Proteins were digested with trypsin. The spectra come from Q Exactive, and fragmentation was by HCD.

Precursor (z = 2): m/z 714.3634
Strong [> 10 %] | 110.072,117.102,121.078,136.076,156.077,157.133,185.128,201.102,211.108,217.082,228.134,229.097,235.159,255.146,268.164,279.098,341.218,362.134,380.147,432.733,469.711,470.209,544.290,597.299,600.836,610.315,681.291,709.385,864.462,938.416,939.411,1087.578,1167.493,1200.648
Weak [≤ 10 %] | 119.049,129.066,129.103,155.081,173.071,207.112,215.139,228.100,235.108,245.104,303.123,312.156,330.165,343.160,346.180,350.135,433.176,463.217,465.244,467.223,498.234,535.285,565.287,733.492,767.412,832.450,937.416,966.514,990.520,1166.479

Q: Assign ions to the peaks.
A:
  156.077 y1
  255.146 y2
  498.234 y4
  597.299 y5
  767.412 y7
  864.462 y8
  432.733 y8^2
  185.128 b2
  463.217 b4
  157.133 a2
  268.164 internal PGI
  343.160 internal VNE
  350.135 internal AYD
  362.134 internal YDT-H2O
  380.147 internal YDT
  110.072 imm. H
  136.076 imm. Y

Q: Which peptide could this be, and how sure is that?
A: LAYDTPGIVNEVH
Certainty: high

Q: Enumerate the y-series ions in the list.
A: y1, y2, y4, y5, y7 and y8.